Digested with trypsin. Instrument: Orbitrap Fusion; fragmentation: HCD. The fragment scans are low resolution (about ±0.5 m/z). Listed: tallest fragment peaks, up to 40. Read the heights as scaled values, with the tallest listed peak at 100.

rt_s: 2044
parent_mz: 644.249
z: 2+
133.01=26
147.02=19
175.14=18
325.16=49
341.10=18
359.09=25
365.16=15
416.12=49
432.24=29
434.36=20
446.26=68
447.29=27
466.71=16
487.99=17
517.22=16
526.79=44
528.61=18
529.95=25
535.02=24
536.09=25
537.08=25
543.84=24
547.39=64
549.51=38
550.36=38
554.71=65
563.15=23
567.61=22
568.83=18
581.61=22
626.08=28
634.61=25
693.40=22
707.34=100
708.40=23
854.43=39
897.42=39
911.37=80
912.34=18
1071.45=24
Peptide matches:
  ESC[+57.0215]GFC[+57.0215]TPC[+71.0371]R: more likely than not, 75%
  something unlisted: less likely, 25%
Precursor neutral mass: 1286.483 Da
Assignments: 175.14 is y1; 359.09 is b3-H2O; 416.12 is b4-H2O; 434.36 is b4; 446.26 is y3; 447.29 is y3 13C; 547.39 is y4; 563.15 is b5-H2O; 707.34 is y5; 708.40 is y5 13C; 854.43 is y6; 911.37 is y7; 912.34 is y7 13C; 1071.45 is y8